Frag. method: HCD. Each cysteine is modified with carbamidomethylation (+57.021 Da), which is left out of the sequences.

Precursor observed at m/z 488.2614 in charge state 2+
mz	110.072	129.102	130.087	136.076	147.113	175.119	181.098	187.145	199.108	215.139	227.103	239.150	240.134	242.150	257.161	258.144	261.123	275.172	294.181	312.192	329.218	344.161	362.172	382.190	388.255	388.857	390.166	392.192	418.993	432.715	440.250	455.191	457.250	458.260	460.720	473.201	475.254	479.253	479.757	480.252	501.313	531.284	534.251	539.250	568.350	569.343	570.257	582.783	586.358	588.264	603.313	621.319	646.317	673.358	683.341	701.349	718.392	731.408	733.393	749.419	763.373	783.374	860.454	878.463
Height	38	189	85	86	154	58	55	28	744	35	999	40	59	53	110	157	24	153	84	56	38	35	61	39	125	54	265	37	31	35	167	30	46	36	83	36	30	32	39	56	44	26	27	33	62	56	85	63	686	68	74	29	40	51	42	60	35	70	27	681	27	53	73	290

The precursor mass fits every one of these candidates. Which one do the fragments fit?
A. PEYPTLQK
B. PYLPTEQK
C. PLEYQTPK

Answer: A
b and y ions with a match: 10 for A, 5 for B and 2 for C.

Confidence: 99%
Fragment assignments: 129.102 y1-H2O, 130.087 y1-NH3, 136.076 immonium Y, 147.113 y1, 187.145 internal-TL-CO, 199.108 a2, 215.139 internal-TL, 227.103 b2, 242.150 internal-LQ, 257.161 y2-H2O, 258.144 y2-NH3, 261.123 internal-YP, 275.172 y2, 294.181 internal-PTL-H2O, 312.192 internal-PTL, 362.172 a3, 388.255 y3, 390.166 b3, 440.250 internal-PTLQ, 475.254 internal-YPTL, 479.253 precursor-H2O++, 479.757 precursor-H2O++ 13C, 568.350 y5-H2O, 570.257 b5-H2O, 586.358 y5, 588.264 b5, 673.358 a6, 683.341 b6-H2O, 701.349 b6, 731.408 y6-H2O, 749.419 y6, 860.454 y7-H2O, 878.463 y7